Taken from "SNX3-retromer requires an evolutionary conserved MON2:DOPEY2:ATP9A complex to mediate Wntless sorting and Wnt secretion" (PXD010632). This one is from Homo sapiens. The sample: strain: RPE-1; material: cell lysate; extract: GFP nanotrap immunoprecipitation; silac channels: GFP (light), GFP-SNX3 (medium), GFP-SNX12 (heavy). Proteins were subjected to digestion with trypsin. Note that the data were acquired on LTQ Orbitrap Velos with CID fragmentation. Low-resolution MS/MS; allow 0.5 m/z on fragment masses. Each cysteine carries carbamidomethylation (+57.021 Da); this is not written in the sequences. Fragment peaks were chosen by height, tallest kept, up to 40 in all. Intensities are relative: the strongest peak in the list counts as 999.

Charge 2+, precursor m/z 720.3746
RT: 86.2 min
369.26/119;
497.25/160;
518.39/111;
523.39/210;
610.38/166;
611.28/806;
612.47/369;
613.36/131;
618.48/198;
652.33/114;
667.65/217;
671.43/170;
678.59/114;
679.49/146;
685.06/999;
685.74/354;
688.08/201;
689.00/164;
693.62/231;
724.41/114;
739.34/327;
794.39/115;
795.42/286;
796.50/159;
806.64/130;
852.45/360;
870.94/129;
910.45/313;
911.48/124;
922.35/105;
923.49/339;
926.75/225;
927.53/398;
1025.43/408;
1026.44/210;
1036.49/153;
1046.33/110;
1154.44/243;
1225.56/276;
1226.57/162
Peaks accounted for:
369.26,y3
497.25,y4
611.28,y5
612.47,y5+i
724.41,y6
795.42,y7
796.50,y7+i
910.45,y8
911.48,y8+i
1025.43,y9
1026.44,y9+i
1154.44,y10
1225.56,y11
1226.57,y11+i
First choice: LTAEDDALNQIAR(+10)
Certainty: 99%
Precursor mass error: +3.8 ppm; Matched intensity: 39%; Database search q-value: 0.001; From protein: Isoform 4 of Leucine-rich repeat flightless-interacting protein 1 (LRRFIP1, Q32MZ4-4); Order taken from the database: L1-T2, I11-R13